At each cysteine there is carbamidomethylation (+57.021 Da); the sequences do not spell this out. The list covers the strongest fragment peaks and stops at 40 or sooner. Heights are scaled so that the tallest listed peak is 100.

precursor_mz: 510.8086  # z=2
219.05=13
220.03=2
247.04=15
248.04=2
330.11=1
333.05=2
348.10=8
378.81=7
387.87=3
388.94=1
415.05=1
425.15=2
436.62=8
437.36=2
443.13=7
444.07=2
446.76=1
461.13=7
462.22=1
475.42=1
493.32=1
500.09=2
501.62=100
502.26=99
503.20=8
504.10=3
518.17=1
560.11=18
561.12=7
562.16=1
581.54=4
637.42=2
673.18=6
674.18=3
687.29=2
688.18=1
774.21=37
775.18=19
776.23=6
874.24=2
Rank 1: VFTLGGLSVK
Confidence: 99%
Other contenders: n/a
Modified residues: none
Monoisotopic mass: 1019.6015 Da
Precursor error: +1.1 ppm
Bond coverage: 5 of 9
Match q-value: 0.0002
Precursor neutral mass: 1019.603 Da
Annotated peaks: a2 at 219.05 | b2 at 247.04 | y3 at 333.05 | b3 at 348.10 | y8^2 at 387.87 | b4-18 at 443.13 | b4-18 13C at 444.07 | b4 at 461.13 | b4 13C at 462.22 | b5-18 at 500.09 | precursor-18^2 at 501.62 | b5 at 518.17 | y6 at 560.11 | y6 13C at 561.12 | y7 at 673.18 | y7 13C at 674.18 | y8 at 774.21

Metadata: The peptides come from proteins digested with trypsin. Precursor fragmentation: CID. The fragment scans are low resolution (about ±0.5 m/z).